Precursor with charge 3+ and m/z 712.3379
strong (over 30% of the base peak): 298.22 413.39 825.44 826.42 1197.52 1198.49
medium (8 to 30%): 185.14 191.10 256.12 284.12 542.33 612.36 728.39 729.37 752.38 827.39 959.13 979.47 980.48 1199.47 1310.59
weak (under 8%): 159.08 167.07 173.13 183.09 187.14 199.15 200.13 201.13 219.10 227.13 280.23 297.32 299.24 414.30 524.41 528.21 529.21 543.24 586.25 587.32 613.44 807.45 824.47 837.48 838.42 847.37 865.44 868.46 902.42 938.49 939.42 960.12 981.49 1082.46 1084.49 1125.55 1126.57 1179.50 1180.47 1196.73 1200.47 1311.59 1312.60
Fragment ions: {"imm. W": 159.08, "y1": 185.14, "a2": 191.10, "b2-H2O": 201.13, "b2": 219.10, "y2-H2O": 280.23, "y2": 298.22, "y3 or y6 2+": 413.39, "y4": 542.33, "y4 isotope": 543.24, "b5": 612.36, "b5 isotope": 613.44, "y5": 728.39, "y5 isotope": 729.37, "y6-H2O": 807.45, "y6": 825.44, "y6 isotope": 826.42, "y7": 938.49, "y15 2+": 959.13, "b9": 1082.46, "b10-H2O": 1179.50, "b10-NH3": 1180.47, "b10": 1197.52, "b10 isotope": 1198.49, "b11": 1310.59, "b11 isotope": 1311.59}
Best hit: SMNLR[Label:13C(6)15N(4)]PEEDDIPWEDLR[Label:13C(6)15N(4)], probability 99%
Modified residues: a heavy SILAC label on R5 and a heavy SILAC label on R17 | Elemental formula: C78[13C]12H139N17[15N]8O32S | Cleavages seen: 9 of 16 | Protein match: N-alpha-acetyltransferase 25, NatB auxiliary subunit (NAA25, Q14CX7) | Residues: 637-653 | Species: Homo sapiens | Precursor neutral mass: 2133.992 Da

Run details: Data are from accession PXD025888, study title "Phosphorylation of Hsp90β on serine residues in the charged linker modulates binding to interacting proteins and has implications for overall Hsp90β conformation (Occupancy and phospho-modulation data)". The sample originates from Homo sapiens. For these measurements the instrument was Orbitrap Fusion. Fragment m/z values are accurate only to about 0.5.